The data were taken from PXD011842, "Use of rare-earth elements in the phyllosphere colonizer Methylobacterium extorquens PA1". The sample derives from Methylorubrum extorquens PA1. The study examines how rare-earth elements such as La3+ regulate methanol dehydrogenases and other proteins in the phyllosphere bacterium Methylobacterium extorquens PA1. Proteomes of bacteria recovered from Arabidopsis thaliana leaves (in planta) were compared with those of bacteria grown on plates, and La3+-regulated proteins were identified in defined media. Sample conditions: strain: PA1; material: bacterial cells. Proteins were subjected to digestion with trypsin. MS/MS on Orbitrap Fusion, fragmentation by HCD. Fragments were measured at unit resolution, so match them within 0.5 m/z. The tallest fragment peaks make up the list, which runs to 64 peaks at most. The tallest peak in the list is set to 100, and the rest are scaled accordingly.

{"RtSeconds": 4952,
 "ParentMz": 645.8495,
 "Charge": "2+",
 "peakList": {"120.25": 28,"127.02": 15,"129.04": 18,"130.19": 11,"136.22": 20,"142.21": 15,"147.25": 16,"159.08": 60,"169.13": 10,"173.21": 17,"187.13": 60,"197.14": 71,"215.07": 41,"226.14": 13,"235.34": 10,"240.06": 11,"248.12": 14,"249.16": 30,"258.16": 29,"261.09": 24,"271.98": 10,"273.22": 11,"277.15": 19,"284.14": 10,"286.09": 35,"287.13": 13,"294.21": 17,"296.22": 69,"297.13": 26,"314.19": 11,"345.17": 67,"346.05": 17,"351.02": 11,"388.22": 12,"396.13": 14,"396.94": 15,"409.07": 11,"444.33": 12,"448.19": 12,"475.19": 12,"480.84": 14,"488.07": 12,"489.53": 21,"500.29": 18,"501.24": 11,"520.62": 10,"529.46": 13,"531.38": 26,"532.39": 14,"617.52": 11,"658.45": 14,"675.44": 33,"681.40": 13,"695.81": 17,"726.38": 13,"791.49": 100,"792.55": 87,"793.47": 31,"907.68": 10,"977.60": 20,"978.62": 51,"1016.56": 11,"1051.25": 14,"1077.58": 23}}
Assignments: {"147.25": "y1 +K", "248.12": "y2 +T", "345.17": "y3 +P", "531.38": "y4 +W", "791.49": "y6 +PY", "977.60": "y7 +W", "489.53": "y7++", "215.07": "b2 +LT", "314.19": "b3 +V", "500.29": "b4 +W", "129.04": "y1-H2O", "197.14": "b2-H2O", "296.22": "b3-H2O", "187.13": "a2", "286.09": "a3", "136.22": "immonium Y", "159.08": "immonium W"}
What it could be:
1. LTVWPYWPTK: 0.99
Calculated monoisotopic mass: 1289.6808 Da | Matched intensity: 44% | Order not fixed by the main ion series: L1-T2, P5-Y6